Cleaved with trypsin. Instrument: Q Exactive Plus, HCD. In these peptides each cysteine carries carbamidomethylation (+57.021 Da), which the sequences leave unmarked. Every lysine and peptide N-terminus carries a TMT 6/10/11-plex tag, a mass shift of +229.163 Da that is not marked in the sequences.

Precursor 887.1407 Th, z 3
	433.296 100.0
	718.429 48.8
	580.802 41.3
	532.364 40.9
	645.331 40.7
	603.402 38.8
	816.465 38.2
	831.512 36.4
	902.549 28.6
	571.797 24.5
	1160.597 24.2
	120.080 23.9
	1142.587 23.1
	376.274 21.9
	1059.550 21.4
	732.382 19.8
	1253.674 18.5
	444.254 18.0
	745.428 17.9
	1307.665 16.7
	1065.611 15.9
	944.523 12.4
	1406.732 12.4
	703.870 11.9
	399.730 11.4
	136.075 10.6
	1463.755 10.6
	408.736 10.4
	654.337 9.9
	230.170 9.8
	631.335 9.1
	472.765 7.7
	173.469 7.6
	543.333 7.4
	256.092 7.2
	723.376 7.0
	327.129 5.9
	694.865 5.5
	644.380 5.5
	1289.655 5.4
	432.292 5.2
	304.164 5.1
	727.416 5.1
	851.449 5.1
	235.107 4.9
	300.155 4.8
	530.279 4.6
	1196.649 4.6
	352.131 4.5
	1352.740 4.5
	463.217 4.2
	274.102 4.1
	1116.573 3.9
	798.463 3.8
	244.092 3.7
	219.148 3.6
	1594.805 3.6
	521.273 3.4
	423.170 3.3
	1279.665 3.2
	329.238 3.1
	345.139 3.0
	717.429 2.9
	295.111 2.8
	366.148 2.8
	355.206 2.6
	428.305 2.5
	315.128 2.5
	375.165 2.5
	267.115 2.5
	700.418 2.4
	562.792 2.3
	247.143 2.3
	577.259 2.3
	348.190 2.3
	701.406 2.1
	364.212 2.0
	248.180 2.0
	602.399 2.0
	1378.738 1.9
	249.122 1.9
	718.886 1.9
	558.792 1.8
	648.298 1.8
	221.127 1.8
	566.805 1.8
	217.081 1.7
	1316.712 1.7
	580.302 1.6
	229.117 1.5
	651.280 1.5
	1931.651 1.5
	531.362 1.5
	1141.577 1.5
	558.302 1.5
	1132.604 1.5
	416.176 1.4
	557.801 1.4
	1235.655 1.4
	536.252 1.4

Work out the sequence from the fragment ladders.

The precursor sits at m/z 887.1407 with charge 3+, so the neutral mass is 2658.400 Da.

y ions in order from the C-terminus, measured from water plus a proton (19.018):
y1 376.274: +357.256 = K(+229.16)
y2 433.296: +57.022 = G
y3 532.364: +99.068 = V
y4 603.402: +71.038 = A
y5 718.429: +115.027 = D
y6 831.512: +113.083 = L/I
y7 902.549: +71.037 = A
y8 1065.611: +163.062 = Y
y9 1196.649: +131.038 = M
y10 1253.674: +57.025 = G
y11 1352.740: +99.066 = V
Remainder from the last y ion to MH+: 1306.67 = a gap that this step does not resolve

b series, reading in from the N-terminus, initial value a proton (1.007):
b1 329.238: +328.231 = V with the terminal +229.16
b2 428.305: +99.067 = V
b3 543.333: +115.028 = D
b4 644.380: +101.047 = T
b5 745.428: +101.048 = T
b6 816.465: +71.037 = A
b(n) 944.523: +128.058 = a gap, perhaps Q, or A + G
b(n) 1059.550: +115.027 = D
b(n) 1160.597: +101.047 = T
b(n) 1307.665: +147.068 = F
b(n) 1406.732: +99.067 = V
b(n) 1463.755: +57.023 = G
b(n) 1594.805: +131.050 = M

From these steps alone: VVDTTA<gap 128.058>DTFVGMYALDAVGK. I and L are not distinguished.

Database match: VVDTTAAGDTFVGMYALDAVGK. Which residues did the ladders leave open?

128.058: AG, 128.059 by calculation
The peptide's calculated mass is 2658.398 Da.

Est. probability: 99%
Peak assignments: [(120.080, "imm. F"), (136.075, "imm. Y"), (217.081, "internal DT"), (219.148, "internal FV-CO"), (221.127, "internal TF-CO"), (229.117, "internal LD"), (230.170, "intact tag"), (235.107, "internal YA"), (244.092, "internal AGD"), (247.143, "internal FV"), (249.122, "internal TF"), (256.092, "internal GDT-H2O"), (267.115, "internal MY-CO"), (274.102, "internal GDT"), (295.111, "internal MY"), (300.155, "internal ALD"), (304.164, "internal FVG"), (315.128, "internal AAGD"), (329.238, "b1"), (345.139, "internal AGDT"), (348.190, "internal TFV"), (352.131, "internal GMY"), (366.148, "internal MYA"), (376.274, "y1"), (423.170, "internal GMYA"), (428.305, "b2"), (433.296, "y2"), (463.217, "internal DTFV"), (532.364, "y3"), (543.333, "b3"), (603.402, "y4"), (644.380, "b4"), (700.418, "y5-H2O"), (701.406, "y5-NH3"), (717.429, "a5"), (718.429, "y5"), (727.416, "b5-H2O"), (745.428, "b5"), (816.465, "b6"), (831.512, "y6"), (902.549, "y7"), (944.523, "b8"), (1059.550, "b9"), (1065.611, "y8"), (1132.604, "a10"), (1142.587, "b10-H2O"), (1160.597, "b10"), (1196.649, "y9"), (1235.655, "y10-H2O"), (1253.674, "y10"), (1279.665, "a11"), (1289.655, "b11-H2O"), (1307.665, "b11"), (1352.740, "y11"), (1378.738, "a12"), (1406.732, "b12"), (1463.755, "b13"), (1594.805, "b14")]